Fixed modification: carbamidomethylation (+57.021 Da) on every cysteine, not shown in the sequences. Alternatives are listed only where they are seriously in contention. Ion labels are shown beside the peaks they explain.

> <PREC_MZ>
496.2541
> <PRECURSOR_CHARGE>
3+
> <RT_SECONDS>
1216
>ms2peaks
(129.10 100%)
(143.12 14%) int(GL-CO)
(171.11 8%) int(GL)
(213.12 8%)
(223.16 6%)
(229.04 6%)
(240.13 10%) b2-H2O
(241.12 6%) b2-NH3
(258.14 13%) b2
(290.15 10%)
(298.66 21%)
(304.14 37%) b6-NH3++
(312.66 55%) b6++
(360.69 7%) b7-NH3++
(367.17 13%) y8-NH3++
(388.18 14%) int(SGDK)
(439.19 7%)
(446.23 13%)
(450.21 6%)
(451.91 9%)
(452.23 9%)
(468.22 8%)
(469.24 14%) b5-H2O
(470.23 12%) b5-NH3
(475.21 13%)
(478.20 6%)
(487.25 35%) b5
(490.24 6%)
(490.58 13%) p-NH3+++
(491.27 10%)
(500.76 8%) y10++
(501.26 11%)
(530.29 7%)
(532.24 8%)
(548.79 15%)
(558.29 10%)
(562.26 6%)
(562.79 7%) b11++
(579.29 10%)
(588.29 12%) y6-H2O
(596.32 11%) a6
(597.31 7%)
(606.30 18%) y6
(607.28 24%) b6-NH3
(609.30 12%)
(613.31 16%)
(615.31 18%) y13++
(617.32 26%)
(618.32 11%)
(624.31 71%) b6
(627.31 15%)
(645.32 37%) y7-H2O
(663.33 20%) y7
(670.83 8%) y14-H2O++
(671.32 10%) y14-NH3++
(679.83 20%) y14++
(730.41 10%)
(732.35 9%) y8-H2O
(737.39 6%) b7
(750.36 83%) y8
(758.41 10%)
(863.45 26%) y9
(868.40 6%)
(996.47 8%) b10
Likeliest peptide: KEASAHISGDKSGLS 99%
Modifications: none
Calculated mass: 1485.7423 Da
Mass error: -1.3 ppm
Backbone bonds with an ion: 9 of 14
Neutral mass: 1485.740 Da

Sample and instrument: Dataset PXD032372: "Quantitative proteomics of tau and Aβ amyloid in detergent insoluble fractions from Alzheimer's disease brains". The sample comes from Homo sapiens. 1% sarkosyl extraction of frontal cortex, 100,000g pellet, trypsin or Lys-N digestion, stable isotope labelled standards, label-free LC-MS/MS on Orbitrap. Conditions of this sample: material: frontal cortex; clinical group: Alzheimer's disease. Cleaved with Lys-N. The peptide ions were fragmented by HCD; the mass spectrometer was Orbitrap Eclipse.